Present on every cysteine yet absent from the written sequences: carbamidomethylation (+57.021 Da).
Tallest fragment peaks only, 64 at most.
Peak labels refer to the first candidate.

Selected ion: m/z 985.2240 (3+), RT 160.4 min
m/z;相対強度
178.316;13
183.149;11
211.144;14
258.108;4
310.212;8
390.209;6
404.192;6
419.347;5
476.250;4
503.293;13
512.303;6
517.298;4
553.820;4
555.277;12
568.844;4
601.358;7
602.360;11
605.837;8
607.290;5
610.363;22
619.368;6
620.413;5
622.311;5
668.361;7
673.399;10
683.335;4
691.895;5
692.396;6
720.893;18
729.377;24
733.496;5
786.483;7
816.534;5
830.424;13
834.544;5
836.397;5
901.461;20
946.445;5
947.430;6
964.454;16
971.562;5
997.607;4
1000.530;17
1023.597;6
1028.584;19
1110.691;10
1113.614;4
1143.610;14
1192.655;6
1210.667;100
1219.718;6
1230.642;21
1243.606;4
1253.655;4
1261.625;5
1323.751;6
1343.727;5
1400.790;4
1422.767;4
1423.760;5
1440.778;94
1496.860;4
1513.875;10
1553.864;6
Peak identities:
183.149 LP-CO internal
211.144 LP internal
390.209 y3
404.192 b3
503.293 y4
512.303 b9(2+)
568.844 b10(2+)
602.360 y5
610.363 b11-H2O(2+)
619.368 b11(2+)
620.413 PKPALL internal
673.399 y6
691.895 b12-H2O(2+)
692.396 b12-H2O(2+) 13C
720.893 y14(2+)
786.483 y7
971.562 y9
1023.597 b9
1028.584 y10
1143.610 y11
1219.718 b11-H2O
1230.642 y12
1343.727 y13
1400.790 b12
1422.767 y14-H2O
1423.760 y14-NH3
1440.778 y14
1496.860 b13-NH3
1513.875 b13
1553.864 y15
Best hit: QFQPKPALLLTYLPLSDGGQLAVLNTR
Reliability: 99%
Competing matches: none
Chemical formula: C136H221N35O38; Calculated mass: 2952.6437 Da; Precursor error: +2.2 ppm; Explained intensity: 50%; Bonds covered: 16 of 26; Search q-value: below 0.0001
Further peaks fit a co-eluting peptide: FINTMTQQPTVEQLIPLVATPDQELK (3+, m/z 985.53): b4 476.250, y4 517.298, b5 607.290, y6 729.377, y7 830.424, b7 836.397, y8 901.461, b8 964.454, y9 1000.530, y10 1113.614, y11 1210.667, b11 1261.625, y12 1323.751

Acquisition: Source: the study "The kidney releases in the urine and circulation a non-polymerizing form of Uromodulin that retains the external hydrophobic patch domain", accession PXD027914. Recorded for this sample: organism: Homo sapiens; method: Orbitrap Fusion Lumos, trypsin digest, EThcD. The digest was prepared with trypsin. Fragmentation type: HCD.